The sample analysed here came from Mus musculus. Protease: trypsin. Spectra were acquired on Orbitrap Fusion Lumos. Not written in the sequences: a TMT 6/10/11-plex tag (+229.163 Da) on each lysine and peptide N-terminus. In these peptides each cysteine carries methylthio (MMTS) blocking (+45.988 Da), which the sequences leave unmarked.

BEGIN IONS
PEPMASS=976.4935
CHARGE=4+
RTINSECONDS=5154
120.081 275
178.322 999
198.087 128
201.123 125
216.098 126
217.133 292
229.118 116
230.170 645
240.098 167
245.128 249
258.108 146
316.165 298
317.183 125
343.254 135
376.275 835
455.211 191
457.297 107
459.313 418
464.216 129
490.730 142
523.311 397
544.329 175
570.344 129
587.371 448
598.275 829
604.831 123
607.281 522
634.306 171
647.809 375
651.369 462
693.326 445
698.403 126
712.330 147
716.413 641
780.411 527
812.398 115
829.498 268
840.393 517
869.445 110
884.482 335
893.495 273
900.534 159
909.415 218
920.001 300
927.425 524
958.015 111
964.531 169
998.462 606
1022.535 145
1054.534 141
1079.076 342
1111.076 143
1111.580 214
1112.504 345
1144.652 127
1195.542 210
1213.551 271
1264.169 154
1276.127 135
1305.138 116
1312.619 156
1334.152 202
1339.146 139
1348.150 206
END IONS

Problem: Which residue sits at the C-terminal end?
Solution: K, that is, lysine.

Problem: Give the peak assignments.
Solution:
376.275,y1
523.311,y2
651.369,y3
780.411,y4
893.495,y5
964.531,y6
604.831,y8 2+
1054.534,y16 2+
1111.076,y17 2+
343.254,b1
457.297,b2
544.329,b3
693.326,b4
840.393,b5
927.425,b6
998.462,b7
1112.504,b8
1213.551,b9
1312.619,b10
1276.127,b20 2+
1348.150,b22 2+
459.313,y2-CH4SO
587.371,y3-CH4SO
716.413,y4-CH4SO
829.498,y5-CH4SO
900.534,y6-CH4SO
1144.652,y8-CH4SO
1022.535,y16-CH4SO 2+
1079.076,y17-CH4SO 2+
909.415,b6-H2O
1195.542,b9-H2O
1339.146,b22-H2O 2+
812.398,a5
198.087,internal NT-H2O
201.123,internal TV
216.098,internal NT
217.133,internal PF-CO
229.118,internal VE
240.098,internal EQ-H2O
245.128,internal PF
258.108,internal EQ
316.165,internal PFA
120.081,F immonium
230.170,tag ion
1111.580,y17 2+ 13C

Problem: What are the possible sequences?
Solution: INSCFSANTVEQIIENLRQDGSPFAIEQM(+15.99)K (near certain, 99%)

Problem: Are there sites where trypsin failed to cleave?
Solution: Missed cleavages: 1; C-terminal to R18.